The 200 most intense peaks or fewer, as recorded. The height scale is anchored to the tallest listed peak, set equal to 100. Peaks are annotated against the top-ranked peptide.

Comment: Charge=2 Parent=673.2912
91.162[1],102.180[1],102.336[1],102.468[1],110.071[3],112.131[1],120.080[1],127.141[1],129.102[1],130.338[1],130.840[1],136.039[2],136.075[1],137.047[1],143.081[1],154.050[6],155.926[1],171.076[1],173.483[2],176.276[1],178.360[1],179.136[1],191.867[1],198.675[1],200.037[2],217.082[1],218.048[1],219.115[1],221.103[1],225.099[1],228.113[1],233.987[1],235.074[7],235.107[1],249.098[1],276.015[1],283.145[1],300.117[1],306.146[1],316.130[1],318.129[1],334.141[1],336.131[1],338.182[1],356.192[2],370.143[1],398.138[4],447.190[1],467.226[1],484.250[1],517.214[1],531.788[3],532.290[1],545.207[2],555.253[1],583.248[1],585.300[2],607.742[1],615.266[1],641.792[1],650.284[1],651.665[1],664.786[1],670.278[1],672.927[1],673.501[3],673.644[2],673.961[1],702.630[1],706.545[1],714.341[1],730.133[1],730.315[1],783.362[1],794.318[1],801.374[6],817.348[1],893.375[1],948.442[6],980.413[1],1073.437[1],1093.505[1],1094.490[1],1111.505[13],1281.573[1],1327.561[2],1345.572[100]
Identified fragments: 356.192 = y3 +HSL | 484.250 = y4 +Q | 585.300 = y5 +T | 714.341 = y6 +E | 801.374 = y7 +S | 948.442 = y8 +F | 1111.505 = y9 +Y | 235.074 = b2 +SM[Oxidation] | 398.138 = b3 +Y | 545.207 = b4 +F | 607.742 = b10(2+) | 338.182 = y3-18 | 467.226 = y4-17 | 783.362 = y7-18 | 171.076 = b2-64 | 334.141 = b3-64 | 370.143 = a3 | 517.214 = a4 | 1345.572 = parent | 300.117 = int(SET-18) | 318.129 = int(SET) | 110.071 = imm. H | 120.080 = imm. F | 136.075 = imm. Y
Rank 1: SM[Oxidation]YFSETQHSL (0.99)
Molecular formula: C58H84N14O21S | Calculated mass: 1344.5656 Da | Precursor error: +1.7 ppm | Observed mass: 1344.568 Da

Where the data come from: This sample is of Homo sapiens origin. The peptides under study were measured in the absence of a protease digestion step. The instrument used was Orbitrap Fusion.